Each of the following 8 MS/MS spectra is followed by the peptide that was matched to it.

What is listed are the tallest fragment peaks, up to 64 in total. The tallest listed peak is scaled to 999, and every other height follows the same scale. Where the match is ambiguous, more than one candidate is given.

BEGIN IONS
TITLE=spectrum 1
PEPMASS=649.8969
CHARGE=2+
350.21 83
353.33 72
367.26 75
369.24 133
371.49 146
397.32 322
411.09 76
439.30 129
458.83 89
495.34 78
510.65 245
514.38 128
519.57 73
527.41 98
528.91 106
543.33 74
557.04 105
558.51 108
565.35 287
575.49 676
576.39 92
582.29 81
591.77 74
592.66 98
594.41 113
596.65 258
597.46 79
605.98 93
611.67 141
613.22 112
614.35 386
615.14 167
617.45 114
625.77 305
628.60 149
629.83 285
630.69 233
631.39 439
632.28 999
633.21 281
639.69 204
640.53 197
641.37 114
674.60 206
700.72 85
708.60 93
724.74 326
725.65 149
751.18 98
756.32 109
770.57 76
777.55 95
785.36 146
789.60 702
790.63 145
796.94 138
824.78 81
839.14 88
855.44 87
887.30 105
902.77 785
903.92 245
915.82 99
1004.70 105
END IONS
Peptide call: VALLIDVPVFGR (90%)
Molecular formula: C62H103N15O15; Measured neutral mass: 1297.779 Da
Annotation: b4 397.32 | b5 510.65 | y5-NH3 558.51 | y5 575.49 | y5 iso1 576.39 | y11-H2O^2 591.77 | b6 625.77 | y6 674.60 | b7 724.74 | b7 iso1 725.65 | y7 789.60 | y7 iso1 790.63 | y8 902.77 | y8 iso1 903.92

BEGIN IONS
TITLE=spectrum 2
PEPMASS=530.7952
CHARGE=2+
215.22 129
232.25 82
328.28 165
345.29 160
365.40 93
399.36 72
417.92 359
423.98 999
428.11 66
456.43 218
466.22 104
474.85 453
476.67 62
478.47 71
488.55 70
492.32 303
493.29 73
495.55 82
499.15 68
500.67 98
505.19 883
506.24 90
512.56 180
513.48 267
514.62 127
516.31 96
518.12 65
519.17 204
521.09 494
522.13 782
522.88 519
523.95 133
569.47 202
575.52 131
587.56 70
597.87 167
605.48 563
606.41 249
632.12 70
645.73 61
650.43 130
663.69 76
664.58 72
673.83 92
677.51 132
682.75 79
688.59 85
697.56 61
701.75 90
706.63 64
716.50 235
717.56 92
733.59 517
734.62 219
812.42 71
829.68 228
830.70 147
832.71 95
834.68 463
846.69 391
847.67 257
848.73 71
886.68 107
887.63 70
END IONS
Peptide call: DVLQLM(+15.99)LGR (99%)
Molecular formula: C45H81N13O14S; Measured neutral mass: 1059.576 Da
Annotation: b2 215.22 | y2 232.25 | b3 328.28 | y3 345.29 | y7^2 423.98 | b4 456.43 | y4 492.32 | y4 iso1 493.29 | p-H2O^2 522.13 | b5 569.47 | y5-H2O 587.56 | y5 605.48 | y5 iso1 606.41 | b6 716.50 | b6 iso1 717.56 | y6 733.59 | y6 iso1 734.62 | b7-NH3 812.42 | b7 829.68 | b7 iso1 830.70 | y7 846.69 | y7 iso1 847.67 | b8 886.68 | b8 iso1 887.63

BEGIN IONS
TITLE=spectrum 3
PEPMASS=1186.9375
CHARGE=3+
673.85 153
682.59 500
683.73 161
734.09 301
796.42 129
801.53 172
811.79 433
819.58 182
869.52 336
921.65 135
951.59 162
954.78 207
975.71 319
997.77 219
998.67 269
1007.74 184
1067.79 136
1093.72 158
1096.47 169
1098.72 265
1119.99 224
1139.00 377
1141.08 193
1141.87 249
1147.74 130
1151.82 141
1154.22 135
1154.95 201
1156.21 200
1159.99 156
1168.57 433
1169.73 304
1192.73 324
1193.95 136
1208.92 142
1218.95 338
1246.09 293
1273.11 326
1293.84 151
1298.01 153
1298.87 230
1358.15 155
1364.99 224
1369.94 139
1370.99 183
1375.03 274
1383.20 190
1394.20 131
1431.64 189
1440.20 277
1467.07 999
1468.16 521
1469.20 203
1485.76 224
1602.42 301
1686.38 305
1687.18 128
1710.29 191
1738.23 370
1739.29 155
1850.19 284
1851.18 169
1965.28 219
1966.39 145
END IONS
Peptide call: EPLVVEEPAEVTASDAVLDQPASTLDAEPVELPK (90%)
Molecular formula: C156H252N36O58; Taxon: Selaginella moellendorffii; Measured neutral mass: 3557.791 Da
Annotation: y6 682.59 | y6 iso1 683.73 | y14^2 734.09 | b7 796.42 | y7 811.79 | y9 997.77 | b10 1093.72 | b11 1192.73 | b25-H2O^2 1273.11 | b12 1293.84 | y12 1298.87 | b13 1364.99 | y13 1369.94 | b27^2 1375.03 | y14 1467.07 | y14 iso1 1468.16 | y16 1710.29 | b18 1850.19 | b18 iso1 1851.18 | b19 1965.28 | b19 iso1 1966.39

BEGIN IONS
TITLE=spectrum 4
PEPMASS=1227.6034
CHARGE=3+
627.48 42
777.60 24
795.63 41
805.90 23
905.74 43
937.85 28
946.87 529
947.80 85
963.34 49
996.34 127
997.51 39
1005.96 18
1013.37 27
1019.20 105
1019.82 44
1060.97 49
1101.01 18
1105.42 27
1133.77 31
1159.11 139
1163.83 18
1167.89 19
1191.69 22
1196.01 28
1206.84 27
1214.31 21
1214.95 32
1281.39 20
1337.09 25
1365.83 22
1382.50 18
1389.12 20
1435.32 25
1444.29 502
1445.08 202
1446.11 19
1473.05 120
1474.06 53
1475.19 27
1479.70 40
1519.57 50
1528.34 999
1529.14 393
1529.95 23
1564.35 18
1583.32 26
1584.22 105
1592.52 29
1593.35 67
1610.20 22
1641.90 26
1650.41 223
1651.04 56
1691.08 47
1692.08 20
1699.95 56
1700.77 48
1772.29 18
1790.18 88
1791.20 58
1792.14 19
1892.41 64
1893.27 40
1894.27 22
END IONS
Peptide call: SPVVDEPAPTQDEPVEVPGQHPEELVTETVQATR (90%)
Molecular formula: C158H250N42O59; Measured neutral mass: 3679.788 Da
Annotation: b6 627.48 | b8-H2O 777.60 | b8 795.63 | y14^2 805.90 | y8 905.74 | y17-H2O^2 937.85 | y17^2 946.87 | y18^2 996.34 | y28^3 1019.20 | y19^2 1060.97 | b21^2 1105.42 | b13 1365.83 | y13 1473.05 | y13 iso1 1474.06 | y27^2 1479.70 | y29^2 1592.52 | y14 1610.20 | b16 1691.08 | b16 iso1 1692.08 | b17 1790.18 | b17 iso1 1791.20

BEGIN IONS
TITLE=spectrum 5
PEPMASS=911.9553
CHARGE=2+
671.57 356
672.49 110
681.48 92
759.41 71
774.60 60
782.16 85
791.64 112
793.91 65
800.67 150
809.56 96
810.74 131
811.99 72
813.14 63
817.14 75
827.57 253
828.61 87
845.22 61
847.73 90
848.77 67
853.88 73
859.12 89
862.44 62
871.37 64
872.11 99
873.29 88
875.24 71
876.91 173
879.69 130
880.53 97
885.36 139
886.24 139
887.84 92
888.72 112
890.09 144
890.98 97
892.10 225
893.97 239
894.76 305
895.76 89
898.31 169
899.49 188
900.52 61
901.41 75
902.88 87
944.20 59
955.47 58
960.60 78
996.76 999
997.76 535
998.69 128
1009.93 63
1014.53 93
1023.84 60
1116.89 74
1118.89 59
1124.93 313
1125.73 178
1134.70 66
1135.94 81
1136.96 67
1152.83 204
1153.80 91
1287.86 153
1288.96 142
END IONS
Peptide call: SLSTFYQPVEPQEAAR (90%)
Molecular formula: C81H123N21O27; Measured neutral mass: 1821.896 Da
Annotation: y6 671.57 | y6 iso1 672.49 | b6-H2O 681.48 | y7 800.67 | b7-H2O 809.56 | b7 827.57 | b7 iso1 828.61 | y9 996.76 | y9 iso1 997.76 | b9 1023.84 | y10 1124.93 | b10-H2O 1134.70 | b10 1152.83 | b10 iso1 1153.80 | y11 1287.86 | y11 iso1 1288.96

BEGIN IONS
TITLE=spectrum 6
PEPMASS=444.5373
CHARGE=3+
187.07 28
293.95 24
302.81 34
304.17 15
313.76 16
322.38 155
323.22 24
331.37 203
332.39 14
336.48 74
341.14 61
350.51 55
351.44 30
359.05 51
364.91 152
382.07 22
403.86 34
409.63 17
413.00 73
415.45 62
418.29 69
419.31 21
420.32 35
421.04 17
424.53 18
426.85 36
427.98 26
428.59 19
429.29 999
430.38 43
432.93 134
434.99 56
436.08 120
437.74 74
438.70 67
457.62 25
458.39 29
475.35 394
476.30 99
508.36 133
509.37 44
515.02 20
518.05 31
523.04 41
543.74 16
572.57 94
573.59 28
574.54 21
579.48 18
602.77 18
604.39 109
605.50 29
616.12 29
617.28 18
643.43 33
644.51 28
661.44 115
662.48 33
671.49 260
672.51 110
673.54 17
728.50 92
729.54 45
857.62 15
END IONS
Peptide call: DHIAAYGEGNER (99%)
Molecular formula: C55H82N18O21; Measured neutral mass: 1330.590 Da
Annotation: y6-H2O^2 322.38 | y6^2 331.37 | b7^2 364.91 | y3 418.29 | b8^2 429.29 | y4 475.35 | y4 iso1 476.30 | b5 508.36 | b5 iso1 509.37 | b10^2 515.02 | y5 604.39 | y5 iso1 605.50 | y6 661.44 | y6 iso1 662.48 | b6 671.49 | b6 iso1 672.51 | b7 728.50 | b7 iso1 729.54

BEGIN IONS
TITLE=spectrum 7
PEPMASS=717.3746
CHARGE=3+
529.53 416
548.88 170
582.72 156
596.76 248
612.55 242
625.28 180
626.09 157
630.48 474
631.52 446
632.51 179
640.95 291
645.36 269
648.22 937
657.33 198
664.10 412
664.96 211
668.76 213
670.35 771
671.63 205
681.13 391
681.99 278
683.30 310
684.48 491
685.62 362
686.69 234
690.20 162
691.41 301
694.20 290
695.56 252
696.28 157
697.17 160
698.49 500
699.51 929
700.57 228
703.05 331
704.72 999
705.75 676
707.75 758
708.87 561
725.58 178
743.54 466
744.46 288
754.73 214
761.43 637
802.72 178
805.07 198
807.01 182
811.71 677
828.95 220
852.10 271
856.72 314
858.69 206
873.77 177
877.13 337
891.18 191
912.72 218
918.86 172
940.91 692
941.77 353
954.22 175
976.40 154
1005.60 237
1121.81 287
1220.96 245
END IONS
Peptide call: AAQGASTAEHGELALLTVDAPK (90%)
Molecular formula: C92H152N26O33; Measured neutral mass: 2149.102 Da
Annotation: y5 529.53 | b13^2 or y6-H2O 612.55 | y6 630.48 | b14^2 648.22 | y20^3 670.35 | b15^2 704.72 | y7-H2O 725.58 | y7 743.54 | y7 iso1 744.46 | b17-H2O^2 802.72 | b17^2 811.71 | y8 856.72 | b19^2 918.86 | y19^2 940.91 | b20^2 954.22

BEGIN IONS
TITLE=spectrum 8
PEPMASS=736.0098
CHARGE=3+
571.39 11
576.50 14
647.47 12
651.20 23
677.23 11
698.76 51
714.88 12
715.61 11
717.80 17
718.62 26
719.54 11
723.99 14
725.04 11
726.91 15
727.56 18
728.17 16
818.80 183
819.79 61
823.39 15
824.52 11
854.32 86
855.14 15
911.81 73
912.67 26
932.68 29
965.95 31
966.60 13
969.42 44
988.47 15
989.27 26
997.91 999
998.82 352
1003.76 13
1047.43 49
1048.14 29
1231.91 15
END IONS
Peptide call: IVGDDAPGETWHM(+15.99)VFTTEGK (90%)
Molecular formula: C97H144N24O33S; Measured neutral mass: 2205.008 Da
Annotation: y14^2 818.80 | b9 854.32 | b9 iso1 855.14 | y16^2 911.81 | y17^2 969.42 | y18^2 997.91

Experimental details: The sample was taken from Selaginella moellendorffii. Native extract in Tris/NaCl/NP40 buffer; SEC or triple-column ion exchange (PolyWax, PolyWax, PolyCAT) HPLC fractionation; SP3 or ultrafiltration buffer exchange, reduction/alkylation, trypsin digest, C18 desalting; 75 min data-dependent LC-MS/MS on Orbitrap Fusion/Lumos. Digestion: trypsin. MS/MS acquired on Orbitrap Fusion Lumos. Fragments were measured at unit resolution, so match them within 0.5 m/z.